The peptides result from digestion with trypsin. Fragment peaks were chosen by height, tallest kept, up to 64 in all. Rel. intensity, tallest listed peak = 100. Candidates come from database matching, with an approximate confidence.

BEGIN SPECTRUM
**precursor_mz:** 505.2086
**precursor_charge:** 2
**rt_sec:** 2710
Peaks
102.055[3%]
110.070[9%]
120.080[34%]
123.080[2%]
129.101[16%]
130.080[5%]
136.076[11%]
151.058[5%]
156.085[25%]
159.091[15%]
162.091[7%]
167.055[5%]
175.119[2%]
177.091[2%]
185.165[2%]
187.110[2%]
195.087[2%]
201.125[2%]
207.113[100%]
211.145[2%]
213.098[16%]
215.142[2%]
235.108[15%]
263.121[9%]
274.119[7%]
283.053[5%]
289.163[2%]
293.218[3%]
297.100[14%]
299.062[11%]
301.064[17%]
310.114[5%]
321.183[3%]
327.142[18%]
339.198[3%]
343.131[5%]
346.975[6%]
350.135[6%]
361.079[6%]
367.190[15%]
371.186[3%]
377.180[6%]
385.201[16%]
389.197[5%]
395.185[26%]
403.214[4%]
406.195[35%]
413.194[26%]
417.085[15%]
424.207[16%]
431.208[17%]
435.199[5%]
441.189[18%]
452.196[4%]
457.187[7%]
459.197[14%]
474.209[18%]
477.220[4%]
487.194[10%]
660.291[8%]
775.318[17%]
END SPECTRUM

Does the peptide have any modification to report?
No.

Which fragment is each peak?
- y2 +GH, 213.098
- y3 +N, 327.142
- y4 +F, 474.209
- y5 +W, 660.291
- y6 +D, 775.318
- b2 +SF, 235.108
- b3 +D, 350.135
- y2-H2O, 195.087
- y3-NH3, 310.114
- y4-NH3, 457.187
- a2, 207.113
- immonium H, 110.070
- immonium F, 120.080
- immonium W, 159.091

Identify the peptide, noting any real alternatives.
- SFDWFNGH (fairly confident)

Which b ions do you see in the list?
b2 and b3.

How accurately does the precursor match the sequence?
theoretical_mz=505.2118; error=-6.3 ppm.